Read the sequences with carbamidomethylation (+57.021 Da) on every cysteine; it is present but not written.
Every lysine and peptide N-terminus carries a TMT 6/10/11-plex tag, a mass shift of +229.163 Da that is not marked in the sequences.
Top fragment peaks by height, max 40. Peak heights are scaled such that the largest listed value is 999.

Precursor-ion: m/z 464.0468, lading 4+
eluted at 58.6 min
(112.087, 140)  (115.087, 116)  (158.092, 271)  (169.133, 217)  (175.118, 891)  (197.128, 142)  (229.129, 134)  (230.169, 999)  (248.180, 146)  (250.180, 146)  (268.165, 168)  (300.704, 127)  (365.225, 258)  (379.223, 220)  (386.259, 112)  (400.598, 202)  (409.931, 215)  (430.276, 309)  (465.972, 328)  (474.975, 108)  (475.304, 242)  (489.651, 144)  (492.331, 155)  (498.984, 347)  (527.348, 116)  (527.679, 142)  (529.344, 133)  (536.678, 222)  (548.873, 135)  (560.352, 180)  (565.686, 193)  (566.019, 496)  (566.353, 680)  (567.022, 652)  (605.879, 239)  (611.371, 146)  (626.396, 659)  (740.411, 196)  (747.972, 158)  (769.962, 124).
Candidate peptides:
1) LREELKPVALAR (very high, 99%)
Chemical formula: C78[13C]8H151N21[15N]2O21
Calculated mass: 1852.1664 Da
Error: -4.5 ppm
Backbone bonds with an ion: 9 of 11
From protein: Lipoamide acyltransferase component of branched-chain alpha-keto acid dehydrogenase complex, mitochondrial (Dbt, P53395)
Protein positions: 290-301
Protein's organism: Mus musculus
Precursor neutral mass: 1852.158 Da
Stretches of unproven order: L1-R2
Fragment assignments: 175.12: y1; 430.28: y4; 529.34: y5; 626.40: y6; 492.33: y7^2; 548.87: y8^2; 250.18: b2^2; 379.22: b4^2; 409.93: b6^3; 475.30: b8^3; 747.97: b9^2; 498.98: b9^3; 536.68: b10^3; 560.35: b11^3; 158.09: y1-NH3; 229.13: y2-NH3; 611.37: b3-NH3; 740.41: b4-NH3; 605.88: b6-NH3^2; 169.13: internal PV-CO; 197.13: internal PV; 268.17: internal PVA; 112.09: imm(R-NH3); 230.17: intact tag

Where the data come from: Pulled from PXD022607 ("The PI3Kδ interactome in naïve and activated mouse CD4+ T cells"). Organism(s): Mus musculus. Experimental condition: material: CD4+ T cell blasts; extract: streptavidin affinity purification; mixed: p110δ-AviTag vs control pull-down, unstimulated vs TCR-stimulated. Proteins were subjected to digestion with trypsin. Instrument used: Q Exactive Plus. Fragmentation used: HCD.